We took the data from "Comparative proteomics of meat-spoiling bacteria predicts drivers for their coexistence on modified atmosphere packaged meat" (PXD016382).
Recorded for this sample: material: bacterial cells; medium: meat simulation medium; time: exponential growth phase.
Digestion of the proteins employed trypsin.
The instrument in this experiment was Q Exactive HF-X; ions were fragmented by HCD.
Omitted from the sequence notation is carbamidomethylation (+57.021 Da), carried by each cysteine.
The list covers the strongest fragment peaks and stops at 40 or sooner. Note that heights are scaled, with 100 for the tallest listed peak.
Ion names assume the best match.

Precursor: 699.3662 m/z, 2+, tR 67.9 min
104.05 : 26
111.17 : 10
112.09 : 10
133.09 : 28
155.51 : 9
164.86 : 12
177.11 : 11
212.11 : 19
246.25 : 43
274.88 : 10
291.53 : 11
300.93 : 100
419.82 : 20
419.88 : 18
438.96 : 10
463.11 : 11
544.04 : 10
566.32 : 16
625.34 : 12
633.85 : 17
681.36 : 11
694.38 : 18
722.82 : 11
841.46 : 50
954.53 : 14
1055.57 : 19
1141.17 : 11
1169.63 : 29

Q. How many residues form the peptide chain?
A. 11 residues in total.

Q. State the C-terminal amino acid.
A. Arginine, symbol R.

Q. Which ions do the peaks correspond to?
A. y4 (566.32), y5 +Q (694.38), y6 +F (841.46), y7 +L (954.53), y8 +T (1055.57), y9 +N (1169.63), y10^2+ +P (633.85), y10-NH3^2+ (625.34), imm(M) (104.05)

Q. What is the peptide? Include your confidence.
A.
1. MPNTLFQMLFR (confidence 0.99)

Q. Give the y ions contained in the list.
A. y4, y5, y6, y7, y8, y9 and y10.

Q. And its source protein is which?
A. Pyruvate carboxylase (RAK27_16805, A0AAW9K6R5, Carnobacterium maltaromaticum), residues 600 to 610.